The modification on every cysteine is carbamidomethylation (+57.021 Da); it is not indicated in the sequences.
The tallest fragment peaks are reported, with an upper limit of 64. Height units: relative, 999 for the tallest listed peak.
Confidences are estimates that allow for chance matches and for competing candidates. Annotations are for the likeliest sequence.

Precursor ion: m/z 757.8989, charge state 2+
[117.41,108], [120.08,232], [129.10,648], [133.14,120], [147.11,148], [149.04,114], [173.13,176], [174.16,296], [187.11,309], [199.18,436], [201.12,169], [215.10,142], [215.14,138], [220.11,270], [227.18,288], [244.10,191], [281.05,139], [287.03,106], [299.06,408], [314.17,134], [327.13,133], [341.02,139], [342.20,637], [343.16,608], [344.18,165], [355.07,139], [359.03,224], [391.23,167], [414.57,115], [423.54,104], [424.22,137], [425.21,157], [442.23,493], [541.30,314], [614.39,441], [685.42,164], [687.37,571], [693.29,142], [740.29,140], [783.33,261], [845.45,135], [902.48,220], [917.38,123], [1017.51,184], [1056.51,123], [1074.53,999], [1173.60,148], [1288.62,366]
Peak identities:
129.10: y1-H2O
147.11: y1
199.18: a2
227.18: b2
342.20: b3
614.39: y6
685.42: y7
845.45: y8
902.48: y9
1017.51: y10
1056.51: y11-H2O
1074.53: y11
1173.60: y12
1288.62: y13
Peptide: LLDVGDGCAPVASLK, 0.99
Elemental formula: C65H111N17O22S; Error: +1.5 ppm; Matched intensity: 41%; Bond coverage: 9 of 14; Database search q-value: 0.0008; Source protein: Si:dkey-256h2.1 (si:dkey-256h2.1, F1Q727); Location: 222-236; Organism: Danio rerio; Residues the ladder does not order: P10-L14

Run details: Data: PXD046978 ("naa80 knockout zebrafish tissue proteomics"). Origin (species): Danio rerio. Recorded for this sample: material: gut; genotype: wild type. Digestion: trypsin. MS2 spectra: HCD, acquired on Orbitrap Exploris 480.